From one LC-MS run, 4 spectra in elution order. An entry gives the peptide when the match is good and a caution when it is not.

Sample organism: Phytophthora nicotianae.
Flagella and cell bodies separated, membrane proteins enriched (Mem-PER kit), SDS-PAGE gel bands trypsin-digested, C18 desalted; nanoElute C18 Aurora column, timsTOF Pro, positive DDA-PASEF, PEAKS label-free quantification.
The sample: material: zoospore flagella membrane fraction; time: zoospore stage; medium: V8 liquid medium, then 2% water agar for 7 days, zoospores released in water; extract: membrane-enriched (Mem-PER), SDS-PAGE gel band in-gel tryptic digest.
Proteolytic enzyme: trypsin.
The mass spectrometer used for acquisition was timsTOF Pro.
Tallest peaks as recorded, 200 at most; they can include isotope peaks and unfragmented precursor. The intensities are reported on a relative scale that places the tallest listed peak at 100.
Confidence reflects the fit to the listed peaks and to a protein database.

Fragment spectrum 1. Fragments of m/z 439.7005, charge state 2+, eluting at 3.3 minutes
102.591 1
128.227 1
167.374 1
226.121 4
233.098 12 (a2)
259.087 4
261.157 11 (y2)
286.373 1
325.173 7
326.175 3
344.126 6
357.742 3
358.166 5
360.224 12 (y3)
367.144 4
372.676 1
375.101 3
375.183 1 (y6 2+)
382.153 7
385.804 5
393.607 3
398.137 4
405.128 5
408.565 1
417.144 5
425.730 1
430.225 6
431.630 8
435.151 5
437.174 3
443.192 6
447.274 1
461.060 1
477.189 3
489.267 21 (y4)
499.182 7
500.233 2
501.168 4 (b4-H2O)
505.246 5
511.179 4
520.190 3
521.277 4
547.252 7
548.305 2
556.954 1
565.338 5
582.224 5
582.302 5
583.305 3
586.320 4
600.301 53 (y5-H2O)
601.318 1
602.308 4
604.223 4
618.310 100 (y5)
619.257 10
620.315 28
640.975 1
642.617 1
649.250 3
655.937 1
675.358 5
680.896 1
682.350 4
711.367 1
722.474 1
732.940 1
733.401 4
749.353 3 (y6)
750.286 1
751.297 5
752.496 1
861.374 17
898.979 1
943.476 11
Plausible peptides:
* EMEEVNK: strong, 90%
Theoretical neutral mass: 877.3851 Da
Precursor error: +1.5 ppm
Intensity explained: 45%

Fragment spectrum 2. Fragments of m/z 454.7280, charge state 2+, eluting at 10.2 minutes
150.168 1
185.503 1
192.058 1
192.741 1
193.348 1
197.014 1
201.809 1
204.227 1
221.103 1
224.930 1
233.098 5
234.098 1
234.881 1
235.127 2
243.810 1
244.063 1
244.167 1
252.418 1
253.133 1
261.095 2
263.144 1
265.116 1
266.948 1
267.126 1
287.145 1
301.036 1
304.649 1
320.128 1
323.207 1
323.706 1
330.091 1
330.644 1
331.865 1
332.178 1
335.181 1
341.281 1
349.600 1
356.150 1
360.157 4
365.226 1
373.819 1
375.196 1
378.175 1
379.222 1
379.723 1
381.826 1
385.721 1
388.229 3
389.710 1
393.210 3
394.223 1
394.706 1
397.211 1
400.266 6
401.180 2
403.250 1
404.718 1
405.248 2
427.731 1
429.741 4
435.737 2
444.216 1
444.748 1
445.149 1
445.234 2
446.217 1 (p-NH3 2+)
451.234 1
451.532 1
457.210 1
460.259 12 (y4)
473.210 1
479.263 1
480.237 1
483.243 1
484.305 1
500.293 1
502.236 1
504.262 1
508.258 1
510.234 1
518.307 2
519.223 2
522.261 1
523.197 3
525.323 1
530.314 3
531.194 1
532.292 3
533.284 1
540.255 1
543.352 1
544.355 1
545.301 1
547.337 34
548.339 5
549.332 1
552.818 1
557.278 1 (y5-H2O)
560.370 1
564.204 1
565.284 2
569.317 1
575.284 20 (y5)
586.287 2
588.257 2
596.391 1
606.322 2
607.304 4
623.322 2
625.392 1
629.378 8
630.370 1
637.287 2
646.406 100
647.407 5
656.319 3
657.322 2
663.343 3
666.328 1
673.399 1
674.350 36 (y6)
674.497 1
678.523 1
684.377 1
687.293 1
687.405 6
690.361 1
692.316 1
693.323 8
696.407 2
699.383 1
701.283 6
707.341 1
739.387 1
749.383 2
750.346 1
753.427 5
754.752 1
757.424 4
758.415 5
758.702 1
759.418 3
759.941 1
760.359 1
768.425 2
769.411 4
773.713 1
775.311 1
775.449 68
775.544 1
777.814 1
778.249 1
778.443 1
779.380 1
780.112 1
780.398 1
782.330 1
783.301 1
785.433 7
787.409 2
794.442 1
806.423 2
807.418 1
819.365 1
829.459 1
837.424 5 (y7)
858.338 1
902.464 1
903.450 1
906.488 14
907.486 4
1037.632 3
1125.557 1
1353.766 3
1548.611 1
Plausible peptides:
* AYVDGVER: weak, 60%
Probable co-eluting peptide: MEVFRPK, 2+, precursor 453.75. Ions: y2 244.167, b3 360.157, y3 400.266, y4 547.337, y5 646.406, y6 775.449

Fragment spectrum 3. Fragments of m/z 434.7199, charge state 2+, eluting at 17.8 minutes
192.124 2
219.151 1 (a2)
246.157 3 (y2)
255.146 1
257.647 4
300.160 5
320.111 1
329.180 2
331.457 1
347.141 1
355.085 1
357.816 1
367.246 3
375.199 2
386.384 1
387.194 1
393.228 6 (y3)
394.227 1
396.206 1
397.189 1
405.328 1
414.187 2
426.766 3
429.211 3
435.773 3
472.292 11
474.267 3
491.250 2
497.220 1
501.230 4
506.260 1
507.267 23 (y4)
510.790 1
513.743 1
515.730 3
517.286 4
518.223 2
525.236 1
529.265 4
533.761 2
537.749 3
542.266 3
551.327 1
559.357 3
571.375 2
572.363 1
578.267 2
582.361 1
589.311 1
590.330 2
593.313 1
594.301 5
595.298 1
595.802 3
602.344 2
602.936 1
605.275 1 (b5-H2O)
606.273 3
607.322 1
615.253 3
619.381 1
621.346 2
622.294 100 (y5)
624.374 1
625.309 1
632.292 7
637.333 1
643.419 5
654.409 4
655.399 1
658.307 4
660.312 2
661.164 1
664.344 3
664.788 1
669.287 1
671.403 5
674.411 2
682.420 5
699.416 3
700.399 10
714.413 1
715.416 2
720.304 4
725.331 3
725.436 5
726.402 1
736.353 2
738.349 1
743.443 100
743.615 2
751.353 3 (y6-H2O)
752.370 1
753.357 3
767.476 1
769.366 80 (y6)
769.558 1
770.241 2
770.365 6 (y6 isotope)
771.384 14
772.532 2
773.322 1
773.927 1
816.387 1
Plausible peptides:
* VFDNFAR: strong, 90%
Theoretical neutral mass: 867.4239 Da
Precursor error: +1.5 ppm
Intensity explained: 42%

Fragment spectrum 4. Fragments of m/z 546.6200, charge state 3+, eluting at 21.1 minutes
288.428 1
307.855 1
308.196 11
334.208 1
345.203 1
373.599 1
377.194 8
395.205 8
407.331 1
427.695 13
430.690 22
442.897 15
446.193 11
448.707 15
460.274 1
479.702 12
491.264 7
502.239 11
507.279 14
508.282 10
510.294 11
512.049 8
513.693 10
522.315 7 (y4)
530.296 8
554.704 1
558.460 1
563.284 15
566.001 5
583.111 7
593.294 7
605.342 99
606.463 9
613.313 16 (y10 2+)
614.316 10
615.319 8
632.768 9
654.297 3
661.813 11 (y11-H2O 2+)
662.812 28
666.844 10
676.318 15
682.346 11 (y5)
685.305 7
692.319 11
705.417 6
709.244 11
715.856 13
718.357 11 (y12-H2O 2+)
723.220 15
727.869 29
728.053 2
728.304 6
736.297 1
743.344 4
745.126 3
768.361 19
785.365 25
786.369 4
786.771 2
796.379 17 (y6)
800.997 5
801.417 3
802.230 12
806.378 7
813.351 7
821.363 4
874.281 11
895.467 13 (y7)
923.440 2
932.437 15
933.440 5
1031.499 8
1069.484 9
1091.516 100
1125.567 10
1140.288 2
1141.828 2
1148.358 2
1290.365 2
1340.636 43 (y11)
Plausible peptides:
* ALLDTTQVNC(cam)HPLR: moderate, 80%